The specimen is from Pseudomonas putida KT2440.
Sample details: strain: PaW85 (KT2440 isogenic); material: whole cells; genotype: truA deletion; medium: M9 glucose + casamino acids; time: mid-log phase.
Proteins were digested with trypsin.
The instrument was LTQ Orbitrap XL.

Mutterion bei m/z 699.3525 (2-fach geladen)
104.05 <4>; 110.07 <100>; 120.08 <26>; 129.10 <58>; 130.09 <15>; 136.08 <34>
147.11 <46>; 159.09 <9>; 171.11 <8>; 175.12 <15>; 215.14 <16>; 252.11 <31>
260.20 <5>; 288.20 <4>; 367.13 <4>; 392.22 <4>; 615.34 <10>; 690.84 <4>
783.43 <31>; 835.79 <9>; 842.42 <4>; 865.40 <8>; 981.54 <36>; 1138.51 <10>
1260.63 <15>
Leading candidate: HNDAWALGMAAIK [99%]
Calculated monoisotopic mass: 1396.6922 Da | Mass error: -1.2 ppm | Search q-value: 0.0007 | Protein: IrrE N-terminal-like domain-containing protein (PP_5400, Q88BY7) | Position in protein: 302-314 | Measured neutral mass: 1396.690 Da | Order taken from the database: A4-G8, M9-A11
Peak assignments: [(104.05, "imm. M"), (110.07, "imm. H"), (129.10, "y1-H2O"), (130.09, "y1-NH3"), (147.11, "y1"), (159.09, "imm. W"), (171.11, "LG internal"), (252.11, "b2"), (260.20, "y2"), (367.13, "b3"), (690.84, "precursor-NH3^2+"), (865.40, "b8"), (1138.51, "b11"), (1260.63, "y12")]